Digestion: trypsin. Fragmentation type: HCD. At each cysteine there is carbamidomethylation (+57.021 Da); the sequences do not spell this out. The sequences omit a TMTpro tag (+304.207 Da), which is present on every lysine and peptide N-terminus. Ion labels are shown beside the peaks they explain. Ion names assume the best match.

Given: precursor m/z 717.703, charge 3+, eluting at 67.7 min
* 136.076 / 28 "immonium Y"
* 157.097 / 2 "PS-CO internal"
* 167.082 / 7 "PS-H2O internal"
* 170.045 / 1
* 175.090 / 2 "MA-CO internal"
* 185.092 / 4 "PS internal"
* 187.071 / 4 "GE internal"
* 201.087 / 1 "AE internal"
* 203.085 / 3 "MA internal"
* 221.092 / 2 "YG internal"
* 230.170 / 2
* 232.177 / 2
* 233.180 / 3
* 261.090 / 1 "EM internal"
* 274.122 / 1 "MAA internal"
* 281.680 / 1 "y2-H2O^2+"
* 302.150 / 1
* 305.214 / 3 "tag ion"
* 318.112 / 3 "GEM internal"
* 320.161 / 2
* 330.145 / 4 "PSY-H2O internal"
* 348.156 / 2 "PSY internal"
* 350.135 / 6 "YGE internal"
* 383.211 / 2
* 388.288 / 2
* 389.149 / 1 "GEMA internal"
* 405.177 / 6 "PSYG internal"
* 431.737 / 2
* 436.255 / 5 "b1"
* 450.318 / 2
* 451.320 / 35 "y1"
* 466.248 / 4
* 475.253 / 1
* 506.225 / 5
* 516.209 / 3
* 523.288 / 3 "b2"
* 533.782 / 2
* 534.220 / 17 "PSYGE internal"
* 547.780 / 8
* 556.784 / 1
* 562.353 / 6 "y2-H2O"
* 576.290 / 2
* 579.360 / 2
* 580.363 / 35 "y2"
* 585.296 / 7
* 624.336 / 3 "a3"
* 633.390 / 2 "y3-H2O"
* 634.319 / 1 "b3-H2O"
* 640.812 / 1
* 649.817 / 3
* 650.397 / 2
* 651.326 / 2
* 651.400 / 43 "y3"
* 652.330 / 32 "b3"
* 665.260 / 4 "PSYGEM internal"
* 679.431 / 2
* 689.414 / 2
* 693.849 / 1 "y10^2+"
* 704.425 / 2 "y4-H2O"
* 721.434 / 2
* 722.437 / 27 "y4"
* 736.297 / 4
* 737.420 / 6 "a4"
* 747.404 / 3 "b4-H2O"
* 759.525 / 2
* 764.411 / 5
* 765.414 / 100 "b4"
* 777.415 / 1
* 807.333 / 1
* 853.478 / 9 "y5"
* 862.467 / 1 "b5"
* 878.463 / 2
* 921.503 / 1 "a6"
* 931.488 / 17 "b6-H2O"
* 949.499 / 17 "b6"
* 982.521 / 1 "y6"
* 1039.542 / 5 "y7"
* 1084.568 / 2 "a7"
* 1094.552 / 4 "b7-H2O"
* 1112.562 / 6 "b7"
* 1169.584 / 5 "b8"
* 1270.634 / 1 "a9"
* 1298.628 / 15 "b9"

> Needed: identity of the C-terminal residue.
K, lysine.

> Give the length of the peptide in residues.
14 residues in total.

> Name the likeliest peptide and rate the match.
MSELPSYGEMAAEK
Match probability: 0.99

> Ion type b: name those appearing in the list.
b1, b2, b3, b4, b5, b6, b7, b8 and b9.

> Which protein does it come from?
EH domain-binding protein 1 (Ehbp1, Q69ZW3), residues 885 to 898.

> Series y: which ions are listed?
y1, y2, y3, y4, y5, y6, y7 and y10.

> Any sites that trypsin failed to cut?
Zero missed sites.